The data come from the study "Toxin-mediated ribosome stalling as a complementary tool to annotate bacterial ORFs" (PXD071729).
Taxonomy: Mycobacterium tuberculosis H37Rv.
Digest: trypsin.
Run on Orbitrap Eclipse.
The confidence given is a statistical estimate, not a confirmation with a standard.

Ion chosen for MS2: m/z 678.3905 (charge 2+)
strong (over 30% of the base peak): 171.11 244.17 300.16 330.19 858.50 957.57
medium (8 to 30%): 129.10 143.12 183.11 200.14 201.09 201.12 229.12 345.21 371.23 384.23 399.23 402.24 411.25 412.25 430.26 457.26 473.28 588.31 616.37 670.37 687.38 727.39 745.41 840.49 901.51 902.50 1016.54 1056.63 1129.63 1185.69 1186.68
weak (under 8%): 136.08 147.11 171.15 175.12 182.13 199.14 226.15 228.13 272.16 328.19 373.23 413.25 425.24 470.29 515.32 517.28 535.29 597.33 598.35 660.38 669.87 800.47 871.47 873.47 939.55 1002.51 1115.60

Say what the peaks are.
y1 +K = 147.11 | y2 +P = 244.17 | y3 +T = 345.21 | y4 +G = 402.24 | y5 +L = 515.32 | y6 +T = 616.37 | y7 +E = 745.41 | y8 +L = 858.50 | y9 +V = 957.57 | y10 +V = 1056.63 | y11 +E = 1185.69 | b2 +VA = 171.11 | b3 +E = 300.16 | b4 +V = 399.23 | y1-H2O = 129.10 | y2-H2O = 226.15 | y3-NH3 = 328.19 | y4-H2O = 384.23 | y6-H2O = 598.35 | y7-H2O = 727.39 | y8-H2O = 840.49 | y9-H2O = 939.55 | a2 = 143.12 | a3 = 272.16 | a4 = 371.23 | precursor-NH3²⁺ = 669.87 | int(VV-CO) = 171.15 | int(VV) = 199.14 | int(AE) = 201.09 | int(EV-CO) = 201.12 | int(EV) = 229.12 | y11+i = 1186.68

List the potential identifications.
1. VAEVVLETLGTPK 99%
Another precursor seems to contribute: QVLDTLVDAGVAR (2+, m/z 678.88): y1 = 175.12 | b2 = 228.13 | y5 = 473.28 | y6 = 588.31 | y7 = 687.38 | y8 = 800.47 | y9 = 901.51 | y10 = 1016.54 | y11 = 1129.63